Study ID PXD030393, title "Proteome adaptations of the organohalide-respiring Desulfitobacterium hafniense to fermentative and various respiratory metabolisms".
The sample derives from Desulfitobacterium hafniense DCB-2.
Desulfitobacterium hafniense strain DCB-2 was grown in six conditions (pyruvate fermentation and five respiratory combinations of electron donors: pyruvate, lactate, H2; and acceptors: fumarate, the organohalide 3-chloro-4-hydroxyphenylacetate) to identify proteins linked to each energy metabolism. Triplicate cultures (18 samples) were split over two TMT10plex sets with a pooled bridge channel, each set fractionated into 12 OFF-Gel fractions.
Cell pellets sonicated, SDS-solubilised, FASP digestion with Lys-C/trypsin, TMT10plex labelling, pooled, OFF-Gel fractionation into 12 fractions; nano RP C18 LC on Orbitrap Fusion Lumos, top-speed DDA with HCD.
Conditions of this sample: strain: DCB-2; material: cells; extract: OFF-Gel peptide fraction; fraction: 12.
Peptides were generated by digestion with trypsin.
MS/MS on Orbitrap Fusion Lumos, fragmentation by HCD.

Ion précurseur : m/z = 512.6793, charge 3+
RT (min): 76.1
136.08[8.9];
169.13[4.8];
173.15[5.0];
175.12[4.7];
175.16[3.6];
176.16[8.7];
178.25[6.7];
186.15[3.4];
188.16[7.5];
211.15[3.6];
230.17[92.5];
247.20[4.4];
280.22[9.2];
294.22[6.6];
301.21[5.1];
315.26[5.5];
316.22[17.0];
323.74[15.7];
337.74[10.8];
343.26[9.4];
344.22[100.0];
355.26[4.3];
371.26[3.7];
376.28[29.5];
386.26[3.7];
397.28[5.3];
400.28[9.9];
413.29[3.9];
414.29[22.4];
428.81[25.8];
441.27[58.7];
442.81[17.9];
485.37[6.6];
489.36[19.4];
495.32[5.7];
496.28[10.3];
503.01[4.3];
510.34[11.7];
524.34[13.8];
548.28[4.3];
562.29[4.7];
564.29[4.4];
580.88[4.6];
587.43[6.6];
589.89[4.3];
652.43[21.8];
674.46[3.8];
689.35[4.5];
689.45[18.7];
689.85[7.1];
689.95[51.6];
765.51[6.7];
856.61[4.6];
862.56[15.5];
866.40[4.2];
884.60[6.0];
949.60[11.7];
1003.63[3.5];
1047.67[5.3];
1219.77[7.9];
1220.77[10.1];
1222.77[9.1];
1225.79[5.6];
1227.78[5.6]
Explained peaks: 136.08 [imm Y] | 230.17 [tag ion] | 294.22 [b1^2] | 337.74 [b2^2] | 376.28 [y1] | 386.26 [b3^2] | 442.81 [b4^2] | 489.36 [y2] | 524.34 [b5^2] | 580.88 [b6^2] | 587.43 [b1] | 652.43 [y3] | 674.46 [b2] | 765.51 [y4] | 856.61 [a4] | 862.56 [y5] | 884.60 [b4] | 949.60 [y6] | 1047.67 [b5]
Sequence: (+229.16)-K(+229.16)SPLYLK(+229.16)
Match confidence: 0.99
Mods: a TMT 6/10/11-plex tag on the N-terminus, a TMT 6/10/11-plex tag on K1 and a TMT 6/10/11-plex tag on K7
Monoisotopic mass: 1535.0055 Da
Backbone bonds with an ion: 6 of 6
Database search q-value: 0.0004
Protein match: Transcriptional regulator, XRE family (Dhaf_4441, B8FVP4)
Position in protein: 82-88
Organism: Desulfitobacterium hafniense
Precursor neutral mass: 1535.016 Da